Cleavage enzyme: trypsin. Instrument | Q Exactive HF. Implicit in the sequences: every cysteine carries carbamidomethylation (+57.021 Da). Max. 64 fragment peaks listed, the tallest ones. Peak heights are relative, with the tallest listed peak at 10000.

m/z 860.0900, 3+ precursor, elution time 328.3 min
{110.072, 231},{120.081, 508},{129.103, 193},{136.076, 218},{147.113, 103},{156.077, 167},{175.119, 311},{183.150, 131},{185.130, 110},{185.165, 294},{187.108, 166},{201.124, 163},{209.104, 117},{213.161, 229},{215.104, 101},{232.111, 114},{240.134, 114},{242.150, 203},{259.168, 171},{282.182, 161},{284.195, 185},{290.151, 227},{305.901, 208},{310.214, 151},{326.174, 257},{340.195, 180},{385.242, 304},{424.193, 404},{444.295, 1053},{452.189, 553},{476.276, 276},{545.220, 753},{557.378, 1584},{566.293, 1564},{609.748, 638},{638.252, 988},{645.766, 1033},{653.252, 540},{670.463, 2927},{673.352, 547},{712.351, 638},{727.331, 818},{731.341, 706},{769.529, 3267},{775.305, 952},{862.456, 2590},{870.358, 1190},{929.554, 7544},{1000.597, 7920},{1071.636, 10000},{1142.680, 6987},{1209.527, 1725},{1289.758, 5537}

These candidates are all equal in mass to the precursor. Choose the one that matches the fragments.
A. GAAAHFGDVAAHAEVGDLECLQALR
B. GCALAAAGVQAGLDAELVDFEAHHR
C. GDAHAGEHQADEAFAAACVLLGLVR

Select C (GDAHAGEHQADEAFAAACVLLGLVR).

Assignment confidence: high, 99%
Fragment matches: 110.072 -> imm(H) | 120.081 -> imm(F) | 175.119 -> y1 | 185.165 -> int VL-CO | 209.104 -> int AH | 213.161 -> int VL | 284.195 -> int LLG | 290.151 -> int AFA | 424.193 -> a5 | 444.295 -> y4 | 452.189 -> b5 | 545.220 -> b11++ | 557.378 -> y5 | 609.748 -> b12++ | 638.252 -> b7 | 670.463 -> y6 | 769.529 -> y7 | 775.305 -> b8 | 929.554 -> y8 | 1000.597 -> y9 | 1071.636 -> y10 | 1142.680 -> y11 | 1289.758 -> y12